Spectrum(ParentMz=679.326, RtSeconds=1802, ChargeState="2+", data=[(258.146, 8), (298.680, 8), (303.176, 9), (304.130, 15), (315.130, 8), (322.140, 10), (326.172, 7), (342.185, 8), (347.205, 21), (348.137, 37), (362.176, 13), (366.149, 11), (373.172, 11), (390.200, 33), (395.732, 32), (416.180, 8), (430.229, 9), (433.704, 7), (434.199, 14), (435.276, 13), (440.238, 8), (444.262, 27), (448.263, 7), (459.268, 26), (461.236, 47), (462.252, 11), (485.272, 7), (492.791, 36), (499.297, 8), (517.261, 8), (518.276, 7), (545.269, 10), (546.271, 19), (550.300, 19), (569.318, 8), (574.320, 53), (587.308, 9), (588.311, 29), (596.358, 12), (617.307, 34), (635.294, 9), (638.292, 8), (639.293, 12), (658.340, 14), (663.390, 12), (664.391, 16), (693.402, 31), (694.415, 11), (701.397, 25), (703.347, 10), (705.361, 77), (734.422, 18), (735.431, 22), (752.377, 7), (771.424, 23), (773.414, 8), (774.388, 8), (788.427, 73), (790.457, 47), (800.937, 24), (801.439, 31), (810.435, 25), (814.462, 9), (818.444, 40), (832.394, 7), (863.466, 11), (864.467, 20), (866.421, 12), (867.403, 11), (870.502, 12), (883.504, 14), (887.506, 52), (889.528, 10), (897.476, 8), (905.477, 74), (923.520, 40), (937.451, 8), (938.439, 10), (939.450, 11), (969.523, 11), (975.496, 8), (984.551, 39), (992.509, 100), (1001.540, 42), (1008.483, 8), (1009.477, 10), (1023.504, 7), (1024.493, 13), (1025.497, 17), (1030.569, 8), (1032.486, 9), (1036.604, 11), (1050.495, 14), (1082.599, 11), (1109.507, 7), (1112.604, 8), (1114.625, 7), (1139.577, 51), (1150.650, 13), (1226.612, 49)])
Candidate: MSFSSLMLANEK, 99%
Modifications: none | Chemical formula: C58H96N14O19S2 | Theoretical neutral mass: 1356.6418 Da | Backbone bonds with an ion: 9 of 11 | Protein's organism: Myxococcus xanthus | Precursor neutral mass: 1356.637 Da
Peak identities:
- y9, 992.509
- y6, 705.361
- y8, 905.477
- y5, 574.320
- y10, 1139.577
- y11, 1226.612
- y4, 461.236
- y7, 818.444
- b3-H2O, 348.137
- y3, 390.200
- internal SFS-H2O, 304.130
- b3, 366.149
- y3-NH3, 373.172
- internal SFS, 322.140
- internal ANE, 315.130
- y2-H2O, 258.146
Likely also present: LKGGEPVELINVSLEGVQR (3+), giving y2 303.176, y4 459.268, b5 485.272, y5 588.311, y6 701.397, y7 788.427, b8 810.435, b9 923.520, y9 1001.540, b10 1036.604, y10 1114.625, b11 1150.650

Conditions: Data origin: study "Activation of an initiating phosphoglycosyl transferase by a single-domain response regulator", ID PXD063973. Species: Myxococcus xanthus DK 1622. Cells grown exponentially in 1% CTT broth; whole-cell SLS lysis, trypsin digest and DIA, or biotin labelling, streptavidin pull-down and on-bead digest with DDA; nanoLC C18, Orbitrap Exploris 480, HCD. Recorded for this sample: strain: DK1622 background; material: cells. Peptides were generated by digestion with trypsin. Peptides were fragmented with HCD and the spectra were recorded on Orbitrap Exploris 480.